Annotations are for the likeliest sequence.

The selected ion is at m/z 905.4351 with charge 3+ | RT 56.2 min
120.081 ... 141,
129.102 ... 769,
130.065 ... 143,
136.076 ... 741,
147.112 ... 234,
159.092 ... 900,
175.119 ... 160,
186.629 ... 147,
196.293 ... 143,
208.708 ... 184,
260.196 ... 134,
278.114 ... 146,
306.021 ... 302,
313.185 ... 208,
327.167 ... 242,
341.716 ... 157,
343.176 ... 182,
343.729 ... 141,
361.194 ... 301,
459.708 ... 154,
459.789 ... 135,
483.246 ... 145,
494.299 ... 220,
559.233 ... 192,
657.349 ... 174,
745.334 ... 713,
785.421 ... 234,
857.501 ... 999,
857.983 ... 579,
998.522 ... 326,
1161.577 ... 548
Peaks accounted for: {"y1 +K": 147.112, "y2 +I": 260.196, "y4 +SF": 494.299, "y5 +Y": 657.349, "y6 +Q": 785.421, "y8 +NV": 998.522, "y9 +Y": 1161.577, "b3 +GVW": 343.176, "b5-18": 559.233, "a2": 129.102, "internal YN": 278.114, "internal PSK": 313.185, "immonium F": 120.081, "immonium Y": 136.076, "immonium W": 159.092}
What it could be:
* GVWSM[+15.9949]PSKYSEEGVYNVQYSFIK | 0.90
Theoretical neutral mass: 2713.2734 Da; Error: +3.7 ppm; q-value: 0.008; Organism: Homo sapiens; Neutral mass: 2713.283 Da; Order not fixed by the main ion series: G1-W3, S4-V14, N16-V17, S20-F21

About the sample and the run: Organism of origin: Homo sapiens. Experimental condition: run type: fraction series; material: kidney cortex biopsy, pooled; fraction: gel slice 17. Protein digestion was performed with trypsin. Mass spectrometer: Q Exactive HF.